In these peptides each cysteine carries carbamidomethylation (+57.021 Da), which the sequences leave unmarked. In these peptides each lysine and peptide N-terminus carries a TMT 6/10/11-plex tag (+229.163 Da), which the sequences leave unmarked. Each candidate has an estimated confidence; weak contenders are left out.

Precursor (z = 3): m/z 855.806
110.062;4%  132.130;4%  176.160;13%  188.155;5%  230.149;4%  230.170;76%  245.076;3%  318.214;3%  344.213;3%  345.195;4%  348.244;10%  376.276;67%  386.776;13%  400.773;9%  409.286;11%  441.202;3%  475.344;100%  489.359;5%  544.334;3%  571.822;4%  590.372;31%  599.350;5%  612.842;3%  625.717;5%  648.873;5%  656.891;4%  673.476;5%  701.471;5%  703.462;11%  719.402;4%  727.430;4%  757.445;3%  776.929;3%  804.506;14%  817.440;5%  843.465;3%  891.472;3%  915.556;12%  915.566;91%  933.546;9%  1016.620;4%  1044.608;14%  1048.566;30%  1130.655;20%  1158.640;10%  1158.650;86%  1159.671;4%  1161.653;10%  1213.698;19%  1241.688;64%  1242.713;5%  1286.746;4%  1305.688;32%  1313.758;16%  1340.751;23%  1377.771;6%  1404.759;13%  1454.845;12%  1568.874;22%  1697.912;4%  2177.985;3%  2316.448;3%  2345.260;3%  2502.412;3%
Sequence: NKVDENM(ox)VIDETLDVK - very strong
Mods: oxidation on M7
Chemical formula: C102[13C]12H192N23[15N]3O37S
Theoretical neutral mass: 2564.3976 Da
Explained intensity: 77%
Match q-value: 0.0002
Protein match: Amyloid beta precursor like protein 2 (APLP2, Q06481)
Protein positions: 647-662
Protein's organism: Homo sapiens
Residues whose order the peaks leave open: none
Assignments:
intact tag: 230.170
int DE: 245.076
b1: 344.213
y1: 376.276
b3(2+): 400.773
y2: 475.344
y3: 590.372
a2: 673.476
b2: 701.471
y4: 703.462
y5: 804.506
b4: 915.566
y6: 933.546
a5: 1016.620
b5: 1044.608
y7: 1048.566
a6: 1130.655
b6: 1158.650
y8: 1161.653
b7-CH4SO: 1241.688
y9-H2O: 1242.713
b7: 1305.688
b8-CH4SO: 1340.751
b8: 1404.759
b10-CH4SO: 1568.874
b11-CH4SO: 1697.912

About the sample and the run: organism=Homo sapiens. Conditions of this sample: material: secretome (cell culture supernatant). For digestion, trypsin was used. Source instrument: Q Exactive.